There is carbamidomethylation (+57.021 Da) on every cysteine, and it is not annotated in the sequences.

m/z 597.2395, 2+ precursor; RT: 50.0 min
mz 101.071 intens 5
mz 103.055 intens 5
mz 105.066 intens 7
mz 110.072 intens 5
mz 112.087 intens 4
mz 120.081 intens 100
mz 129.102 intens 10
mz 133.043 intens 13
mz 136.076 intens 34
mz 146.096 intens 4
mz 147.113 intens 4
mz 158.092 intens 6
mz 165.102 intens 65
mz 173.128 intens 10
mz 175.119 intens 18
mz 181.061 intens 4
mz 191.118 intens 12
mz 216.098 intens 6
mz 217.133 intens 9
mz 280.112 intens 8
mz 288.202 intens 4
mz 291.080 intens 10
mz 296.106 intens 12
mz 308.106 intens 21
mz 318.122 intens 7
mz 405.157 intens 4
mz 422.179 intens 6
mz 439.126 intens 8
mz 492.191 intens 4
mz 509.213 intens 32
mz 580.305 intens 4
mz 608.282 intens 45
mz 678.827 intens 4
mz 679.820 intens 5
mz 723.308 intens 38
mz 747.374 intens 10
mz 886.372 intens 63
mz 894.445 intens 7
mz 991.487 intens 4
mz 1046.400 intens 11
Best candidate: FCYDVSSCR - very strong, 99%
Modifications: only the fixed ones | Theoretical neutral mass: 1192.4641 Da | Precursor mass error: +0.3 ppm | Matched intensity: 67% | Cleavages seen: 7 of 8 | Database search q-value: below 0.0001 | Protein match: Protein LEG1 homolog (LEG1, Q6P5S2) | Protein positions: 168-176 | Organism: Homo sapiens | Order not fixed by the main ion series: S7-C8
Assignments: F immonium (120.081), y7 (886.372), y5 (608.282), y6 (723.308), Y immonium (136.076), y4 (509.213), b2 (308.106), y1 (175.119), C(cam) immonium (133.043), y8 (1046.400), a2 (280.112), int CYD (439.126), y2-NH3 (318.122), y3 (422.179), y1-NH3 (158.092), y3-NH3 (405.157), R-NH3 immonium (112.087), y4-NH3 (492.191)

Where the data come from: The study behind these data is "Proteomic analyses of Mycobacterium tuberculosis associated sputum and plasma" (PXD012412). The study covers Mycobacterium tuberculosis and Homo sapiens. Experimental condition: extract: FASP tryptic digest. Digestion of the proteins employed trypsin. Run on Q Exactive, fragmented with HCD.